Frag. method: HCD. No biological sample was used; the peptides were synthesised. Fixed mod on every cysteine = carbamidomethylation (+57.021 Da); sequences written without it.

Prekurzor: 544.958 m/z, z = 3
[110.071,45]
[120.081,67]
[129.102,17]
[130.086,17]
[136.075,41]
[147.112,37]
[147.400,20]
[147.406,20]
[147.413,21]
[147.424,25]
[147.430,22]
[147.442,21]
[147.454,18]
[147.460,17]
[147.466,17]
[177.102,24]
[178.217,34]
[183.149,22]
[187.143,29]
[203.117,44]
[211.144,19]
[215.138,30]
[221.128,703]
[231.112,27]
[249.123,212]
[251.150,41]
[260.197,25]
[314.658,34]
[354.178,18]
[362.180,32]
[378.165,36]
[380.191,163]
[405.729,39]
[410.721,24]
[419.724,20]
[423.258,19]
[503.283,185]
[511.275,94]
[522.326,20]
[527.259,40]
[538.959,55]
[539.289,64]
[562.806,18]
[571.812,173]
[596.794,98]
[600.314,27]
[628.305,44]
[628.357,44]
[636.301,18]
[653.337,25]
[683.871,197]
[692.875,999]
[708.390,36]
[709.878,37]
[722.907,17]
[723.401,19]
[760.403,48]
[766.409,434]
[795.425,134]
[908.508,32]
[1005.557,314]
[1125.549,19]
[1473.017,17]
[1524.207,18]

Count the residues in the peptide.
The peptide has 14 residues.

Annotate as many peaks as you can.
147.11 y1, 260.20 y2, 423.26 y3, 522.33 y4, 708.39 y6, 795.43 y7, 908.51 y8, 1005.56 y9, 503.28 y9 2+, 571.81 y10 2+, 628.36 y11 2+, 692.88 y12 2+, 766.41 y13 2+, 511.28 y13 3+, 249.12 b2, 378.17 b3, 628.31 b5, 314.66 b5 2+, 419.72 b7 2+, 129.10 y1-H2O, 130.09 y1-NH3, 562.81 y10-H2O 2+, 683.87 y12-H2O 2+, 231.11 b2-H2O, 354.18 b6-H2O 2+, 410.72 b7-H2O 2+, 221.13 a2, 600.31 a5, 538.96 parent-H2O 3+, 183.15 int. PI-CO, 211.14 int. PI, 251.15 int. IH, 362.18 int. EIH-H2O, 380.19 int. EIH, 527.26 int. FEIH, 110.07 immonium H, 120.08 immonium F, 136.08 immonium Y, 539.29 parent-H2O 3+ isotope

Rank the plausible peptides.
TFEIHPISGEVYLK
Certainty: confident
Next best: none in contention